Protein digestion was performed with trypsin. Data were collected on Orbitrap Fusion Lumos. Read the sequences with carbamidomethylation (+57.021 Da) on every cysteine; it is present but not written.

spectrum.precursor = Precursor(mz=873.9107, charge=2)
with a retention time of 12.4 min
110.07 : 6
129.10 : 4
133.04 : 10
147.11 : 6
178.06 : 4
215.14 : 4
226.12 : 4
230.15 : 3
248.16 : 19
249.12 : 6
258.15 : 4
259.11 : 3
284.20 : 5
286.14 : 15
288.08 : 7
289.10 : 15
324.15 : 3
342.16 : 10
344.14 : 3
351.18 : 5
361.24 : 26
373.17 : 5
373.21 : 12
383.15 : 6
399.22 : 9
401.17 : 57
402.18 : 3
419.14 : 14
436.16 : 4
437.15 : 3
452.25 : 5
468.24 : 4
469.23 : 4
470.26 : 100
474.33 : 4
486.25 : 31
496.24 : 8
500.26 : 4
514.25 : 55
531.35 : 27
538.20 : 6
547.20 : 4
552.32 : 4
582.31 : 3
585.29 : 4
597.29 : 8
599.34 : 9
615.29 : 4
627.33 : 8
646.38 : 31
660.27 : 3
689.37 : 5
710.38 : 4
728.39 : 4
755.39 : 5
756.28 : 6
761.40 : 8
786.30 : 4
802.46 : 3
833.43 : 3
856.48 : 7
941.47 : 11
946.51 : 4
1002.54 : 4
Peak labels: 147.11 (y1 +K), 470.26 (y4 +PPE), 585.29 (y5 +D), 755.39 (y7 +AV), 941.47 (y8 +W), 437.15 (b3 +EFC), 129.10 (y1-H2O), 258.15 (y2-H2O), 452.25 (y4-H2O), 259.11 (b2-H2O), 419.14 (b3-H2O), 547.20 (b4-H2O), 660.27 (b5-H2O), 249.12 (a2), 286.14 (internal-AVD), 324.15 (internal-PPE), 402.18 (internal-CQL), 436.16 (internal-FCQ), 133.04 (C(cam) immonium)
Proposed peptide: EFCQLQWAVDPPEK [confident, 99%]
Elemental formula: C79H115N19O24S | Mass error: -0.8 ppm | Share of listed intensity explained: 31% | Measured neutral mass: 1745.807 Da | Stretches of unproven order: E1-C3, Q4-Q6, A8-V9, P11-E13